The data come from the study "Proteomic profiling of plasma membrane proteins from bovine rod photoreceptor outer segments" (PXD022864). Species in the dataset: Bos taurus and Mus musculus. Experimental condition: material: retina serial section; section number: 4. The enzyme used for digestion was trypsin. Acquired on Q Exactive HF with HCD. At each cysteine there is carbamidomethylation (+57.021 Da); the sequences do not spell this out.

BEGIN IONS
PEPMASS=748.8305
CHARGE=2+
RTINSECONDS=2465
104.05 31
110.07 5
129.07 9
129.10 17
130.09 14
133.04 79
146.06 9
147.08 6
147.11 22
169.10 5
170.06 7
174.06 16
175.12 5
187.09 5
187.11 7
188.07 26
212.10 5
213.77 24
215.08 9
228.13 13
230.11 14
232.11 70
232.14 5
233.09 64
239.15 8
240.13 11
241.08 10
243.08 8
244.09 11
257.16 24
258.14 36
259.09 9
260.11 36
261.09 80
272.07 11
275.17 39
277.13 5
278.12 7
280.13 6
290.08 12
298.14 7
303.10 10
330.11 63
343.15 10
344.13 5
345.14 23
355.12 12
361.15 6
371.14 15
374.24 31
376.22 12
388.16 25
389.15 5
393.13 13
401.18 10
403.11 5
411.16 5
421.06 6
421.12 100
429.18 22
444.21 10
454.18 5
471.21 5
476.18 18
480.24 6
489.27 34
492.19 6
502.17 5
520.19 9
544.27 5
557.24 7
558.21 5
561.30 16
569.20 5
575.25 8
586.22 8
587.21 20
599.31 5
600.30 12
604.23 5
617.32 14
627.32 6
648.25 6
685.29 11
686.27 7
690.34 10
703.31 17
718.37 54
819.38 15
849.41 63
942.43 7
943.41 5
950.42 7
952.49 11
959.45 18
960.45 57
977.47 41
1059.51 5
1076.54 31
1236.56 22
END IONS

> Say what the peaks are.
104.05: imm(M) | 129.10: y1-18 | 130.09: y1-17 | 133.04: imm(C(cam)) | 147.11: y1 | 212.10: internal TQ-18 | 228.13: internal VQ | 230.11: internal TQ | 232.11: internal CV-28 | 233.09: a2 | 243.08: b2-18 | 244.09: internal QD | 257.16: y2-18 | 258.14: y2-17 | 260.11: internal CV | 261.09: b2 | 272.07: internal EC-18 | 275.17: y2 | 290.08: internal EC | 345.14: internal TQD | 371.14: internal ECV-18 | 374.24: y3 | 388.16: internal CVQ | 389.15: internal ECV | 393.13: a3 | 403.11: b3-18 | 421.12: b3 | 444.21: internal TQDV | 476.18: internal MTQD | 480.24: y8-18^2 | 489.27: y4 | 492.19: a4 | 502.17: b4-18 | 520.19: b4 | 600.30: y5-17 | 617.32: y5 | 648.25: b5 | 718.37: y6 | 849.41: y7 | 959.45: y8-18 | 960.45: y8-17 | 977.47: y8 | 1059.51: y9-17 | 1076.54: y9 | 1236.56: y10

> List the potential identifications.
MECVQMTQDVQK
ID confidence: near certain
Not ruled out: -

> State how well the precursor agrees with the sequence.
The expected m/z is 748.8307, making the error -0.3 ppm.

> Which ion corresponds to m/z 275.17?
The annotation at m/z 275.17 is y2, which stands for the last 2 residues (QK), charge 1+.